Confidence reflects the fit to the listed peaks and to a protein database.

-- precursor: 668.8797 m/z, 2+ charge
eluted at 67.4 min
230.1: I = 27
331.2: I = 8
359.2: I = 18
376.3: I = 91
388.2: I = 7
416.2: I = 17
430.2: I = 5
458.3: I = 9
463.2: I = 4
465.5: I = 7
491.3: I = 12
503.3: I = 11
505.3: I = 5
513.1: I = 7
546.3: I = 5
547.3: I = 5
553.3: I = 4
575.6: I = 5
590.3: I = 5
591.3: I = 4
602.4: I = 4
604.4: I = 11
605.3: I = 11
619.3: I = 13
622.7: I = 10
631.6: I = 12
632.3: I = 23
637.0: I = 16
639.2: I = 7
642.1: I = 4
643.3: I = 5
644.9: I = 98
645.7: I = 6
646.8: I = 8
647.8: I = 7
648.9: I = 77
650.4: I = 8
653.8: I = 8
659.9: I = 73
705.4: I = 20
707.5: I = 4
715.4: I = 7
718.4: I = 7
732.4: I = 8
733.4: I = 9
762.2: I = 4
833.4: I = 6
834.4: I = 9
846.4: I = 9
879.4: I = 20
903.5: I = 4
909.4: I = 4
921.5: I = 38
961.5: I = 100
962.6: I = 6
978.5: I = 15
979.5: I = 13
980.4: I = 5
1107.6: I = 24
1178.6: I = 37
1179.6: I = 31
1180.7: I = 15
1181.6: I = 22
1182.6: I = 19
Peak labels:
376.3: y1
491.3: y2
604.4: y3
705.4: y4
834.4: y5
921.5: y6
416.2: b1
503.3: b2
632.3: b3
733.4: b4
846.4: b5
961.5: b6
359.2: y1-NH3
903.5: y6-H2O
715.4: b4-H2O
388.2: a1
659.9: prec-H2O²⁺
962.6: b6 isotope
Best hit: (tmt)-WSETLDK(tmt) (99%)
Calculated mass: 1335.7440 Da | Error: +0.6 ppm | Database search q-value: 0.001 | Taxon: Homo sapiens

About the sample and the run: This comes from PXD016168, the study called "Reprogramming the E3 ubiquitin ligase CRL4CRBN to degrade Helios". Source species: Homo sapiens. Sample conditions: run type: fraction series; strain: Jurkat; material: cells; health: T-cell acute lymphoblastic leukemia cell line; time: 4 hours; tmt channels: vehicle (DMSO) x3, ALV1 1 µM, ALV2 1 µM; fraction: 6. Digestion was done with trypsin. Acquisition details: instrument Orbitrap Fusion Lumos, fragmentation CID. Expect fragment mass errors of up to 0.5 m/z.